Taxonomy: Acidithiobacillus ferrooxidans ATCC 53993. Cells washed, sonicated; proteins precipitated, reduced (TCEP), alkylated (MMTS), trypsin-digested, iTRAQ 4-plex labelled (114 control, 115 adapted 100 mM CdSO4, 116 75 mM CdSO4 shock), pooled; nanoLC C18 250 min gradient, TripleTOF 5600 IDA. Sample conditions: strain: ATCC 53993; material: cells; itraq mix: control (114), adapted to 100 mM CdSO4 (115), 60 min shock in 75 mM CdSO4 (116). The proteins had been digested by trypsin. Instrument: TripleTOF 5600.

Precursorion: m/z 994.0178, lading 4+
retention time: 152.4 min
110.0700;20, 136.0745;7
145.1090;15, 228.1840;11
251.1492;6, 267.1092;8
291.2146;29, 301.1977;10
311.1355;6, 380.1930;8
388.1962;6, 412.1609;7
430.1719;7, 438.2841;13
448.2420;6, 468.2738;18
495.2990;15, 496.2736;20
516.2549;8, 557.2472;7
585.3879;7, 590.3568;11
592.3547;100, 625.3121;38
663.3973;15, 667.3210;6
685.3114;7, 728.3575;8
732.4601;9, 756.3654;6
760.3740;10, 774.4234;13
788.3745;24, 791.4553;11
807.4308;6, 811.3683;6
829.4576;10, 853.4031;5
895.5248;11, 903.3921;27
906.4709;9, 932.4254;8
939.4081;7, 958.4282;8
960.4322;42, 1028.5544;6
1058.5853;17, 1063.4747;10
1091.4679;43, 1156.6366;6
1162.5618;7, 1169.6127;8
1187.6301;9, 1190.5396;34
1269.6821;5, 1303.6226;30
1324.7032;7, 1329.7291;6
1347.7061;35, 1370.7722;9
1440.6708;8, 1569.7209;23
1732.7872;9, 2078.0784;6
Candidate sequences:
#1 [+144.1021]-FGFEYNGMVLHEYYFAQLK[+144.1021]PGSSIDQAPGFK[+144.1021] (confidence 90%)
Mods: an iTRAQ 4-plex tag on the N-terminus, an iTRAQ 4-plex tag on K19 and an iTRAQ 4-plex tag on K31
Formula: C179[13C]9H270N41[15N]3O49S
Precursor error: +12.5 ppm
Cleavages seen: 11 of 30
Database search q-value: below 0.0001
Precursor neutral mass: 3972.042 Da
Residues the ladder does not order: F1-F3, N6-K19, P20-I24
Ions assigned: 110.0700 [Imm-H], 136.0745 [Imm-Y], 145.1090 [intact tag], 251.1492 [LH internal], 267.1092 [HE internal], 291.2146 [y1], 380.1930 [LHE internal], 412.1609 [HEY-H2O internal], 430.1719 [HEY internal], 438.2841 [y2], 468.2738 [a3], 495.2990 [y3], 496.2736 [b3], 585.3879 [AQLK[+144.1021] internal], 592.3547 [y4], 625.3121 [b4], 663.3973 [y5], 774.4234 [y6-NH3], 788.3745 [b5], 791.4553 [y6], 906.4709 [y7], 939.4081 [b14-NH3++], 1347.7061 [y12]